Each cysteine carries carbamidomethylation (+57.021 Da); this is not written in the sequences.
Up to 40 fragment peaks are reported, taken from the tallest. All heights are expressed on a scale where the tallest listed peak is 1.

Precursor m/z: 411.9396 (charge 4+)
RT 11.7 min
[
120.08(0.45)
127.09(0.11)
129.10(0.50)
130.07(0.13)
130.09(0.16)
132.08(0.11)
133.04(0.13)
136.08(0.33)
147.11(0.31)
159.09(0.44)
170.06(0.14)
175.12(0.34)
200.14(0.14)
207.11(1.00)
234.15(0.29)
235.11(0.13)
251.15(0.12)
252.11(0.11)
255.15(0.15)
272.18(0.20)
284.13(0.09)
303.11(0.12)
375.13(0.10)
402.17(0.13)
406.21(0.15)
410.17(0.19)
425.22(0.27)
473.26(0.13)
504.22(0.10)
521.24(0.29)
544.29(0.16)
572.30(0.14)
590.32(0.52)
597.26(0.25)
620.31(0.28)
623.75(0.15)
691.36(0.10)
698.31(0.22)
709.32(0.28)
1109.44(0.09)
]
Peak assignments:
y(1) +R: 175.12
y(3) +SY: 425.22
y(5) +GD: 597.26
y(6) +T: 698.31
y(9) +NCH: 1109.44
y(10)(2+) +H: 623.75
C(cam) immonium: 133.04
Y immonium: 136.08
W immonium: 159.09
Peptide: VWLHNCHTGDSYR (99%)
Formula: C71H101N23O21S; Error: +1.8 ppm; Matched intensity: 25%; Bonds covered: 6 of 12; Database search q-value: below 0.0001; Measured neutral mass: 1643.729 Da; Order not fixed by the main ion series: V1-L3, N5-H7, G9-D10, S11-Y12

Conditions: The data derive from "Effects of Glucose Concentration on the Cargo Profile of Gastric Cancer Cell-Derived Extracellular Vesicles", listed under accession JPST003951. In terms of species, the sample is from Mus musculus. Sample details: strain: GAN-KP gastric cancer cells; material: extracellular vesicles from conditioned medium. Cleavage enzyme: trypsin. What were the spectra measured on? Q Exactive.